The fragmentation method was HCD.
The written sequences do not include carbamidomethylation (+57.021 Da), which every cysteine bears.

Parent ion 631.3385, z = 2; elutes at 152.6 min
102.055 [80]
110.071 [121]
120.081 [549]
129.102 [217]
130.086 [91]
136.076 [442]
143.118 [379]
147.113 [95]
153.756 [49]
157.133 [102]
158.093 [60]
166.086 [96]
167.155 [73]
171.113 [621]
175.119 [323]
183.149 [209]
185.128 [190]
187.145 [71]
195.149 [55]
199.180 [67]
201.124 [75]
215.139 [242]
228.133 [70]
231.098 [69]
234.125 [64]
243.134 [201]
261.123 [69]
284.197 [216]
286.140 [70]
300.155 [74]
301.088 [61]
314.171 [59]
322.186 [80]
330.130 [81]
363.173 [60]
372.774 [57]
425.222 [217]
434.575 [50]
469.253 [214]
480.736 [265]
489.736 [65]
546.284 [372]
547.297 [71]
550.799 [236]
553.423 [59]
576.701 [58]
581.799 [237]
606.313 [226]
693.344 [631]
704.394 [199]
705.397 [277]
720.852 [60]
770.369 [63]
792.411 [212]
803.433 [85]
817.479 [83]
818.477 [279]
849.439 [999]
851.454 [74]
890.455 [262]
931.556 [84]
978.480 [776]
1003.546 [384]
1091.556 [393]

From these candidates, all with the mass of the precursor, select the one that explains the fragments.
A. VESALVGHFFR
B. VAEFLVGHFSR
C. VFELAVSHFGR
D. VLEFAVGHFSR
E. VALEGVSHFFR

Answer: E
Counting the matched b and y ions gives 5 for A, 6 for B, 2 for C, 3 for D and 15 for E.

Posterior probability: 0.99
Fragment assignments: 102.055 [imm. E]; 110.071 [imm. H]; 120.081 [imm. F]; 143.118 [a2]; 157.133 [internal-AL-CO]; 158.093 [y1-NH3]; 171.113 [b2]; 175.119 [y1]; 185.128 [internal-AL]; 215.139 [internal-LE-CO]; 243.134 [internal-LE]; 284.197 [b3]; 286.140 [internal-EGV]; 300.155 [internal-LEG]; 314.171 [internal-ALE]; 322.186 [y2]; 425.222 [y7^2]; 469.253 [y3]; 480.736 [y8-H2O^2]; 489.736 [y8^2]; 546.284 [y9^2]; 581.799 [y10^2]; 606.313 [y4]; 693.344 [y5]; 792.411 [y6]; 849.439 [y7]; 978.480 [y8]; 1091.556 [y9]